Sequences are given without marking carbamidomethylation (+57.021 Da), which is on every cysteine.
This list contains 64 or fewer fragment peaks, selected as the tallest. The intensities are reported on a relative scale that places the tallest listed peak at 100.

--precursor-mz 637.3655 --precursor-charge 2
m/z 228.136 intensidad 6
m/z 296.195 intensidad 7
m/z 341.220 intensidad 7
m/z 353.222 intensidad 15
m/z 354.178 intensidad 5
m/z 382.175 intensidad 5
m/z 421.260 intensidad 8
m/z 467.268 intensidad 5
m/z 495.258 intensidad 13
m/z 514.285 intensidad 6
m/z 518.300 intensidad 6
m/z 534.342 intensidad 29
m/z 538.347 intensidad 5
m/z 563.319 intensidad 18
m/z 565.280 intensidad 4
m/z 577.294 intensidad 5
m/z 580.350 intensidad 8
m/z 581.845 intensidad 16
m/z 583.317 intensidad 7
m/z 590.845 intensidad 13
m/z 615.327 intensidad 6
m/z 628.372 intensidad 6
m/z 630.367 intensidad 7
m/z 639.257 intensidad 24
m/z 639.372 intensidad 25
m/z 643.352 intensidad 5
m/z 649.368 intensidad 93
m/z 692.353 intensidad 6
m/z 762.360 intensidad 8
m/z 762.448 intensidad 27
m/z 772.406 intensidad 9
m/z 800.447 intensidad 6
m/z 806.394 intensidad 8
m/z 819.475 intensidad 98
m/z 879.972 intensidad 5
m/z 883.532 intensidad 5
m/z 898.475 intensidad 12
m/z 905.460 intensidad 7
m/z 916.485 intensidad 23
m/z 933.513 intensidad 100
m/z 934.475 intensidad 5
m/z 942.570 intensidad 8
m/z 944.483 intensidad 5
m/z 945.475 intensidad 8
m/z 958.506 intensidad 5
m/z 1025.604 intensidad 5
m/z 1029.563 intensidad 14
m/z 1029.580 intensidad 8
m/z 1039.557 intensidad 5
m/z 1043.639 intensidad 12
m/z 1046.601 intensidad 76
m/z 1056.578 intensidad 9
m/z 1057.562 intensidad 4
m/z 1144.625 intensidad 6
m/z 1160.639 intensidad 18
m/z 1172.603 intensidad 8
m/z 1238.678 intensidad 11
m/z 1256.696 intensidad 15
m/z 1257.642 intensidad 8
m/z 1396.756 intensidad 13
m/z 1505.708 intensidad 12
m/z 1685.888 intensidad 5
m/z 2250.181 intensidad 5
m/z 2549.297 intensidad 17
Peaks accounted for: 421.260 (y3 +FVR); 534.342 (y4 +L); 649.368 (y5 +D); 762.448 (y6 +I); 819.475 (y7 +G); 933.513 (y8 +N); 467.268 (y8(2+)); 1046.601 (y9 +L); 1160.639 (y10 +N); 228.136 (b2 +LN); 341.220 (b3 +L); 916.485 (y8-NH3); 1029.580 (y9-NH3); 495.258 (b5-NH3); 628.372 (precursor-H2O(2+))
Possible peptides:
1. LNLNGIDLFVR, 0.99
Monoisotopic mass: 1272.7190 Da; Error: -2.0 ppm; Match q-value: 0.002; Order not shown by the fragments: F9-R11

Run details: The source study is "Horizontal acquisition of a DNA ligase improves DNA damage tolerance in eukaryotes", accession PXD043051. The sample was obtained from Adineta vaga. The digestion used trypsin. Note that the instrument was timsTOF Pro.